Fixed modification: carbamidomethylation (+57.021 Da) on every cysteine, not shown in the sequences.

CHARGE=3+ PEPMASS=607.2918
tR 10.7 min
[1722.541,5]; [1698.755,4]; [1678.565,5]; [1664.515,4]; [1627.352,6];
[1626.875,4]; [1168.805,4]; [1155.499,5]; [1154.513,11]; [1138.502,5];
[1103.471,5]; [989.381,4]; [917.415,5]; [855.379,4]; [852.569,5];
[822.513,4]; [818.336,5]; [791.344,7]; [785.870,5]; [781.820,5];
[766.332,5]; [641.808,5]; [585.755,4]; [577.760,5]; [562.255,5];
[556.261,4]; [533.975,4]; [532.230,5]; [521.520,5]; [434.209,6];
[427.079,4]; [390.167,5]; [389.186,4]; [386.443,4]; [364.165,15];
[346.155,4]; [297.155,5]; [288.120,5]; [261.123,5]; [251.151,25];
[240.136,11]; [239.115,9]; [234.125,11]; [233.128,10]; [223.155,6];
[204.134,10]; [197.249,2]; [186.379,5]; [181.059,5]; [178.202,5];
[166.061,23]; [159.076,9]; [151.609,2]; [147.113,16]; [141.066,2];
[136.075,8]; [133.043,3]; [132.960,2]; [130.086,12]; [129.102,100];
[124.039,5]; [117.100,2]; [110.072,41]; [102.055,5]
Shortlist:
1. IHTGEKPYQCNKCGK, 99%
Molecular formula: C76H122N24O24S2
Mass error: +1.7 ppm
Explained intensity: 52%
What each peak is: imm E (102.055) | imm H (110.072) | y1-H2O (129.102) | y1-NH3 (130.086) | imm C(cam) (133.043) | imm Y (136.075) | y1 (147.113) | y2 (204.134) | a2 (223.155) | b2 (251.151) | internal TGE (288.120) | y3-H2O (346.155) | y3 (364.165) | y9 2+ (577.760) | y10 2+ (641.808) | y6 (766.332) | y9 (1154.513)

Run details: Experimental condition: run type: standard. Dissociation method: HCD. The peptides are synthetic standards.